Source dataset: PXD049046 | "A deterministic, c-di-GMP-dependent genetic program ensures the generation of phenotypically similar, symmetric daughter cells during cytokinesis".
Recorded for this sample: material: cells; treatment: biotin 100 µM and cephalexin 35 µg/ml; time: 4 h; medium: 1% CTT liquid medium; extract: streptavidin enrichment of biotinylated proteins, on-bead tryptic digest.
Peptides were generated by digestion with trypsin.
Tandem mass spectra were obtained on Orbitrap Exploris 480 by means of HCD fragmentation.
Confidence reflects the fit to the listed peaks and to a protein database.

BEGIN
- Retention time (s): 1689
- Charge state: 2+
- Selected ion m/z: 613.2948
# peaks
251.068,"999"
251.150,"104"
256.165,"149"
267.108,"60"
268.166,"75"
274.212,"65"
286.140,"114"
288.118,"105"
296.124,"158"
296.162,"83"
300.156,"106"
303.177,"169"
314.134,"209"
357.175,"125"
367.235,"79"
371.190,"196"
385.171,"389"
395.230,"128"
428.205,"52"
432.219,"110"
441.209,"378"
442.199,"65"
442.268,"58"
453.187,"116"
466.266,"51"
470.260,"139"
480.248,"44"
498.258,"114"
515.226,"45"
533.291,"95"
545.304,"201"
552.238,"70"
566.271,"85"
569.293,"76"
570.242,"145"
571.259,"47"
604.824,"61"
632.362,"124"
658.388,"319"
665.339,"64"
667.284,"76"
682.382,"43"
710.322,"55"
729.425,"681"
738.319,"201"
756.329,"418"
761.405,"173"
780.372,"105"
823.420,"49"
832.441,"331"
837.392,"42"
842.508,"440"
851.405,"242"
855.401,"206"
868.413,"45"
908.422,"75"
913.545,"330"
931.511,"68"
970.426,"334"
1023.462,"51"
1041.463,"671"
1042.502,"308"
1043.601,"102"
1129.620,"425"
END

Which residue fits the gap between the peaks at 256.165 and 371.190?
That is a gap of 115.025, so it matches aspartate (D) (residue mass 115.027).

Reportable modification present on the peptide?
No reportable modification.

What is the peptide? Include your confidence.
ALADVWEHLGD
P(correct): 99%

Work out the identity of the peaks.
256.165: b3 | 286.140: y3-H2O | 300.156: internal LAD | 371.190: b4 | 428.205: y7 2+ | 441.209: y4 | 442.268: a5 | 453.187: internal WEH | 470.260: b5 | 552.238: y5-H2O | 566.271: internal WEHL | 738.319: y6-H2O | 756.329: y6 | 837.392: y7-H2O | 855.401: y7 | 970.426: y8 | 1023.462: y9-H2O | 1041.463: y9

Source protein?
Tetratricopeptide repeat protein (BHS09_15660, A0AAE6FZV3), residues 159 to 169; the same sequence is also encoded elsewhere (other genes: 1).

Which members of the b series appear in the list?
b3, b4 and b5.